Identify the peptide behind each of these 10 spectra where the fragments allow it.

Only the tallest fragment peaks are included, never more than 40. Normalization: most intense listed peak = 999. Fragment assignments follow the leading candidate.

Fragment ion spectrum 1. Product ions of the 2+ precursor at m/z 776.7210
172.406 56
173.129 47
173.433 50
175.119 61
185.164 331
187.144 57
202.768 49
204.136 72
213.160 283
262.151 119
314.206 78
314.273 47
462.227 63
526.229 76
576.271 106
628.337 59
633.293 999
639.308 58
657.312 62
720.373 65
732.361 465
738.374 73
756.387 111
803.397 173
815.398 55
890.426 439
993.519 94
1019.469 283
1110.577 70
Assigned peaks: none
Sequence: no peptide assigned

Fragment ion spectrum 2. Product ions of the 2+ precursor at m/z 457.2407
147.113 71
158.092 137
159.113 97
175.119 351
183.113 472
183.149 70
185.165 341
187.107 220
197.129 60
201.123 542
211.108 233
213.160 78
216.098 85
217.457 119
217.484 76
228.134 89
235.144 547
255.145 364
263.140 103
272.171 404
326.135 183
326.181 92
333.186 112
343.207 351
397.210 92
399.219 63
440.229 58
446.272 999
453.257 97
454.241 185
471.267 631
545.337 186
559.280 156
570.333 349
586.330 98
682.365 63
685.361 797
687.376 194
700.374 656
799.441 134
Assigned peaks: none
Sequence: unassigned

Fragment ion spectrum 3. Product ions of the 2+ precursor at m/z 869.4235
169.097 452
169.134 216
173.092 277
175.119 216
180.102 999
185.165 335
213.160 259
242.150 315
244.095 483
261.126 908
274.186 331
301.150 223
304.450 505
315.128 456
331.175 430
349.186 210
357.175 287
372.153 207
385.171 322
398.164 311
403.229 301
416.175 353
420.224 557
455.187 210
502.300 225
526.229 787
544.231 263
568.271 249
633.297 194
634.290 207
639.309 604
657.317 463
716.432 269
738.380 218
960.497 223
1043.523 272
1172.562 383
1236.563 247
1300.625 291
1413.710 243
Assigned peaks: none
Sequence: no confident match

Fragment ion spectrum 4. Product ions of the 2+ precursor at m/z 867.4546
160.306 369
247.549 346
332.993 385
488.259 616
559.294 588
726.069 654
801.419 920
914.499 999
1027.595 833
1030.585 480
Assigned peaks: 559.294: y5
Sequence: GVM[Oxidation]GTILTMVRTEGPR
Est. probability: 30%
Lower-ranked matches: GVMGTILTM[Oxidation]VRTEGPR (confidence 30%)
Positional isomers that this scan does not fully resolve.

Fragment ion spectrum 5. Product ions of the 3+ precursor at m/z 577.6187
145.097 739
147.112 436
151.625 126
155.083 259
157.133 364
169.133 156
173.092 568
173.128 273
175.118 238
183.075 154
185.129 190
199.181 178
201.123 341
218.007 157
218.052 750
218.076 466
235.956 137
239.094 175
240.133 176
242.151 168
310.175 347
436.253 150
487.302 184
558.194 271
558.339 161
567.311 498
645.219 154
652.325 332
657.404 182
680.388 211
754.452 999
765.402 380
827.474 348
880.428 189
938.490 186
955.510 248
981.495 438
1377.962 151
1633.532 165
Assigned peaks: 147.112: y1, 173.092: a2, 183.075: b2-H2O, 310.175: y2, 558.194: b6-H2O, 567.311: y5, 645.219: b7-H2O, 680.388: y6, 827.474: y7, 938.490: y8-NH3, 955.510: y8
Sequence: EAGGNM[Oxidation]SIQFLGTVYK
Est. probability: 90%
Chemical formula: C76H119N19O25S; Theoretical neutral mass: 1729.8345 Da; Precursor error: -0.1 ppm; Intensity explained: 29%; Bonds covered: 6 of 15; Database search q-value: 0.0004; Taxon: Homo sapiens; Order taken from the database: E1-I8, G12-V14

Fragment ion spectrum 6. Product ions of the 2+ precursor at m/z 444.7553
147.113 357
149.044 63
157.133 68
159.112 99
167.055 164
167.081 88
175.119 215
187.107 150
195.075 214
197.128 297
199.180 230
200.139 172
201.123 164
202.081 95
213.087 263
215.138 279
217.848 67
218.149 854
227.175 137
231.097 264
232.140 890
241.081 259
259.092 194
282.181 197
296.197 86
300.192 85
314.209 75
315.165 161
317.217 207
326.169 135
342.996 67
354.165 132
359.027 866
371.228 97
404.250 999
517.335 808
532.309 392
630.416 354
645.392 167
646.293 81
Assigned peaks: 147.113: y1, 159.112: internal SV-CO, 187.107: internal SV, 199.180: internal IL-CO, 200.139: y2-H2O, 201.123: y2-NH3, 218.149: y2, 227.175: internal IL, 231.097: a2, 241.081: b2-H2O, 259.092: b2, 296.197: internal ILS-H2O, 300.192: y3-NH3, 314.209: internal ILS, 317.217: y3, 354.165: b3-H2O, 371.228: y7-H2O 2+, 404.250: y4, 517.335: y5, 630.416: y6
Sequence: EEILSVAK
Est. probability: 98%
Chemical formula: C39H69N9O14; Theoretical neutral mass: 887.4964 Da; Precursor error: -0.4 ppm; Intensity explained: 55%; Bonds covered: 6 of 7; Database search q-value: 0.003; Taxon: Homo sapiens; Order taken from the database: none

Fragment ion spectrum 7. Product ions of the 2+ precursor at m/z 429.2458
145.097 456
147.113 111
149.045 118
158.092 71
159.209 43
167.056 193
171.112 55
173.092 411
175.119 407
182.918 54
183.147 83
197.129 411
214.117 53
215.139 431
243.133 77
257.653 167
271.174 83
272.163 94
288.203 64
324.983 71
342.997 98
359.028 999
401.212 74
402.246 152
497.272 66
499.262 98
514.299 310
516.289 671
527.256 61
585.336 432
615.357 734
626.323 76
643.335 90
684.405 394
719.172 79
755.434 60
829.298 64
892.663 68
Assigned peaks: 158.092: y1-NH3, 175.119: y1, 215.139: a2, 243.133: b2, 271.174: y2-NH3, 288.203: y2, 402.246: y3, 499.262: y4-NH3, 516.289: y4, 615.357: y5
Sequence: EIVNNIR
Est. probability: 90%
Chemical formula: C36H64N12O12; Theoretical neutral mass: 856.4767 Da; Precursor error: +0.4 ppm; Intensity explained: 35%; Bonds covered: 5 of 6; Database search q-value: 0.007; Order taken from the database: E1-I2

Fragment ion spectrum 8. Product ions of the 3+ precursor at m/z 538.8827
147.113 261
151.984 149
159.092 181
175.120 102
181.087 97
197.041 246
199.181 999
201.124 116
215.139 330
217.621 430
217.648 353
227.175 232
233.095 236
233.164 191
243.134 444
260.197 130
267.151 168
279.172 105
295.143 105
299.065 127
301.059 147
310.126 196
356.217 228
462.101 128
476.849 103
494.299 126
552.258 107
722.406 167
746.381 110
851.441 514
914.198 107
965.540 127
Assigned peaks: none
Sequence: no confident match

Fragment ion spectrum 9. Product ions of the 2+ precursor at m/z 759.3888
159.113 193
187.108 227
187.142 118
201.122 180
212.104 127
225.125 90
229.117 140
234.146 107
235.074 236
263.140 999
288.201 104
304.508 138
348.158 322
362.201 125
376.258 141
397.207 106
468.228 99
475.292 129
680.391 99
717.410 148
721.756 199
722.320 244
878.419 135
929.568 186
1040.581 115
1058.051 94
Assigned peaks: none
Sequence: none found

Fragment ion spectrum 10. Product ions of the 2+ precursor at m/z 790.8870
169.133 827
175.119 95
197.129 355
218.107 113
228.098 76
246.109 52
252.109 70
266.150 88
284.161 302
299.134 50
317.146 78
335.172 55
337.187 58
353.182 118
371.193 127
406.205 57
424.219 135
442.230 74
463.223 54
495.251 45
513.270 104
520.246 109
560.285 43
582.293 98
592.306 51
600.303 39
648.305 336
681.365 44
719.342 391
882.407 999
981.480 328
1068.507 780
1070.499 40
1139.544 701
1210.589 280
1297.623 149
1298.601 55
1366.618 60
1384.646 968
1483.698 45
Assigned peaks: none
Sequence: unknown

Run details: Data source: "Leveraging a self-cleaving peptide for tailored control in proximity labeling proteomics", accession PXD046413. Source organism: Homo sapiens. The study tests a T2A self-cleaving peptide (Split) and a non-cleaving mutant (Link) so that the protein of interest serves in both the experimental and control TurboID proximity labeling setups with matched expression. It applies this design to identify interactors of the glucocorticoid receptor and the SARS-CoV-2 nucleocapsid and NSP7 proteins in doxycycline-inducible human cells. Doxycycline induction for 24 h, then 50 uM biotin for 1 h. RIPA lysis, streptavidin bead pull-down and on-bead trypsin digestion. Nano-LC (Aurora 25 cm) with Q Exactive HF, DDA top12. The digestion used trypsin. Instrument used: Q Exactive HF. Multiply charged fragments may be listed at their singly charged m/z, since the data were charge-deconvoluted.